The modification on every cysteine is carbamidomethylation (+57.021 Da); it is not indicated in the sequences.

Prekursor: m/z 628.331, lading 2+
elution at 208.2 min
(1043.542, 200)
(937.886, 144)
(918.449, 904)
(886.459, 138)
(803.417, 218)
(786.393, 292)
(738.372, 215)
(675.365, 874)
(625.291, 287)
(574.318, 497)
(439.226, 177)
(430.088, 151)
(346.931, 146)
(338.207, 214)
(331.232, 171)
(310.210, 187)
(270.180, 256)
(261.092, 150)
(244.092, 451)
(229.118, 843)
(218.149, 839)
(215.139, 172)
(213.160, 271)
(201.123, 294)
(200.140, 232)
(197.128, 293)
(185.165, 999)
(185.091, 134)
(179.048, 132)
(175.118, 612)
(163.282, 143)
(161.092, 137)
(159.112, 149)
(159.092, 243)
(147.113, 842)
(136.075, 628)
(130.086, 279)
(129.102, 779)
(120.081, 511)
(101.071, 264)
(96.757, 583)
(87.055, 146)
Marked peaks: 147.11 = y(1) +K | 218.15 = y(2) +A | 331.23 = y(3) +I | 574.32 = y(5) +DQ | 675.37 = y(6) +T | 803.42 = y(7) +Q | 918.45 = y(8) +D | 338.21 = b(3) +[Gln->pyro-Glu]-QLI | 129.10 = y(1)-H2O | 130.09 = y(1)-NH3 | 200.14 = y(2)-H2O | 201.12 = y(2)-NH3 | 786.39 = y(7)-NH3 | 197.13 = a(2) | 310.21 = a(3) | 101.07 = immonium Q
Leading candidate: [Gln->pyro-Glu]-QLIDQTDQIAK (99%)
Chemical formula: C54H90N14O20; Bonds covered: 7 of 10; Protein: GOLD domain-containing protein (TRIADDRAFT_38009, B3S308); Position in protein: 145-155; Precursor neutral mass: 1254.647 Da; Residues whose order the peaks leave open: Q1-I3, D7-Q8

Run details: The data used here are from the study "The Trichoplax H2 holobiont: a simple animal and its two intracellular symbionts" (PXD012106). The sample was prepared from Trichoplax sp. H2. Sample conditions: material: whole animals. The proteins underwent trypsin digestion. The spectra come from Q Exactive, and fragmentation was by HCD.